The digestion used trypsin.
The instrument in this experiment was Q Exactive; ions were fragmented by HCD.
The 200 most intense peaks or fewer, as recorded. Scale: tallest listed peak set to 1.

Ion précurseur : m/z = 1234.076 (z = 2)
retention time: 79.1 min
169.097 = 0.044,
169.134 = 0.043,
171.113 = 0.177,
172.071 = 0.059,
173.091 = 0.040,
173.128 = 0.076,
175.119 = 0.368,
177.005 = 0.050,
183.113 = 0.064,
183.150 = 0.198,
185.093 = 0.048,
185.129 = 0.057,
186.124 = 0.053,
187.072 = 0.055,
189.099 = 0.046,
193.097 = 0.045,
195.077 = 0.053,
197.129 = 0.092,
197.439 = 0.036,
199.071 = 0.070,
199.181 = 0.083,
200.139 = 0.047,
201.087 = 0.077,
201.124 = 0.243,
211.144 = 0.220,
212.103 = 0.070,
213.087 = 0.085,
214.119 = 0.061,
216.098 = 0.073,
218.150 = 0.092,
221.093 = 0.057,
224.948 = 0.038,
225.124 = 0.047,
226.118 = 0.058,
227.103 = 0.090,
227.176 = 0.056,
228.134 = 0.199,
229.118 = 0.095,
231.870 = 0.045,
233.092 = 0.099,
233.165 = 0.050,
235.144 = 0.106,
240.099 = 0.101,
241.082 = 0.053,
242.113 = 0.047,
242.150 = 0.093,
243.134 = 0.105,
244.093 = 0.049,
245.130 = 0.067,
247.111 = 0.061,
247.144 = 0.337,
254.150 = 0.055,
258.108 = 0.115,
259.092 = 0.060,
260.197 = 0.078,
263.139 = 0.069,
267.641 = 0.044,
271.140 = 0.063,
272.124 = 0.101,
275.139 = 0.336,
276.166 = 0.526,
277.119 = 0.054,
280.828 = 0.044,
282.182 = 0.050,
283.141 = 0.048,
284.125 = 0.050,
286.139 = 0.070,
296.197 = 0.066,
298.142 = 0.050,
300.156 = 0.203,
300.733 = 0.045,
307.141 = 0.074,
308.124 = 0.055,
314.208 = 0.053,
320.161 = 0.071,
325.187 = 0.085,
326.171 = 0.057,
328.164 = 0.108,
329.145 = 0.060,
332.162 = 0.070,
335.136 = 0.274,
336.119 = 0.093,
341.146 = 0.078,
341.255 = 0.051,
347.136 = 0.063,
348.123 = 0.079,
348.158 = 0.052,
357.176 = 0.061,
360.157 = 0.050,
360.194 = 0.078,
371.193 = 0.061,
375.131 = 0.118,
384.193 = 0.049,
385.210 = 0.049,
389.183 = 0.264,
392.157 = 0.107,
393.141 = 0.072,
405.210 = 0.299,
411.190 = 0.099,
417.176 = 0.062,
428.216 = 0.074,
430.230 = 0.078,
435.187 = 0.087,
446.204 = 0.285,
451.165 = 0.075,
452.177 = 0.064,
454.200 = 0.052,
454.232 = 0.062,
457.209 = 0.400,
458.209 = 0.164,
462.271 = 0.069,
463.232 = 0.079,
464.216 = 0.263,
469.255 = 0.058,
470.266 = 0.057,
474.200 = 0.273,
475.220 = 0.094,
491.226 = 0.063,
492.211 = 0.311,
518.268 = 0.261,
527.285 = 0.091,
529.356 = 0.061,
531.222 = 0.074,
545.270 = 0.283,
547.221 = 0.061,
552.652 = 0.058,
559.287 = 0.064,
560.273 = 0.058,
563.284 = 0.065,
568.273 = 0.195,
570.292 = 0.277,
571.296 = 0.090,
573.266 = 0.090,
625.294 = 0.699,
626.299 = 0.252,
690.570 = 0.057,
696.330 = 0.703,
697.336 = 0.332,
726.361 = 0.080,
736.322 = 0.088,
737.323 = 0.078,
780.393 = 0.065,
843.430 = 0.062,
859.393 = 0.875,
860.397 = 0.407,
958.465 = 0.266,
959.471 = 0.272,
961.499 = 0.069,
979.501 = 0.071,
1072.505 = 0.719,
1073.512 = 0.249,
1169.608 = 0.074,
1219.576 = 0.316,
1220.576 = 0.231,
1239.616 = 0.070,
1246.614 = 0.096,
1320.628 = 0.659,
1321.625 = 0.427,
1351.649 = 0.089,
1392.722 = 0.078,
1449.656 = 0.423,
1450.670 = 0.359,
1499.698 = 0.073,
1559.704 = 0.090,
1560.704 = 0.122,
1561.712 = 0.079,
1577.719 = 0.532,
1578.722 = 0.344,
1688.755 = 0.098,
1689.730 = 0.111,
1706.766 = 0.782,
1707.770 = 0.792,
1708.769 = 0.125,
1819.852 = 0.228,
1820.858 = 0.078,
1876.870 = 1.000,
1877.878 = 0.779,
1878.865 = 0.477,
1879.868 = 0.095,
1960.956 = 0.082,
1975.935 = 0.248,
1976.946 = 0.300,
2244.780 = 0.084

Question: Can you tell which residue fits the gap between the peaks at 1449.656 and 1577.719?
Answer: Spacing 128.063 -> glutamine (Q), residue mass 128.059.

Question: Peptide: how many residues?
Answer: 22 residues in total.

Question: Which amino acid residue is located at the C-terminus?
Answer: Arginine [R].

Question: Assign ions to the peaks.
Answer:
175.119,y1 +R
276.166,y2 +T
405.210,y3 +E
568.273,y4 +Y
625.294,y5 +G
696.330,y6 +A
859.393,y7 +Y
958.465,y8 +V
1072.505,y9 +N
1219.576,y10 +F
1320.628,y11 +T
1449.656,y12 +E
1577.719,y13 +Q
1706.766,y14 +E
1819.852,y15 +I
1876.870,y16 +G
1975.935,y17 +V
272.124,b3 +GVN(deam)
329.145,b4 +G
492.211,b5 +Y
1559.704,y13-H2O
1560.704,y13-NH3
1688.755,y14-H2O
1689.730,y14-NH3
474.200,b5-H2O
573.266,b6-H2O
464.216,a5
171.113,internal-GI
186.124,internal-NV-CO
193.097,internal-GY-CO
214.119,internal-NV
221.093,internal-GY
225.124,internal-IE-H2O
235.144,internal-YV-CO
240.099,internal-EQ-H2O
243.134,internal-IE
258.108,internal-EQ
263.139,internal-YV
300.156,internal-GIE
320.161,internal-GYV
336.119,internal-N(deam)GY
371.193,internal-IEQ
428.216,internal-GIEQ
435.187,internal-VN(deam)GY
626.299,y5 iso1
697.336,y6 iso1
860.397,y7 iso1
959.471,y8 iso1
1073.512,y9 iso1
1220.576,y10 iso1
1321.625,y11 iso1
1450.670,y12 iso1
1561.712,y13-NH3 iso1
1578.722,y13 iso1
1707.770,y14 iso1
1708.769,y14 iso2
1820.858,y15 iso1
1877.878,y16 iso1
1976.946,y17 iso1

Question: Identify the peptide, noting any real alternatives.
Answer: GVN(deam)GYVGIEQETFNVYAGYETR
Match confidence: fairly confident
Next best: none close

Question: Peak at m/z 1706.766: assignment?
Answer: m/z 1706.766, ion y14, the last 14 residues (EQETFNVYAGYETR), charge 1+.

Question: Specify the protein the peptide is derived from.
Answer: Outer membrane protein (VSAL_I1132, B6EJ86), residues 194 to 215.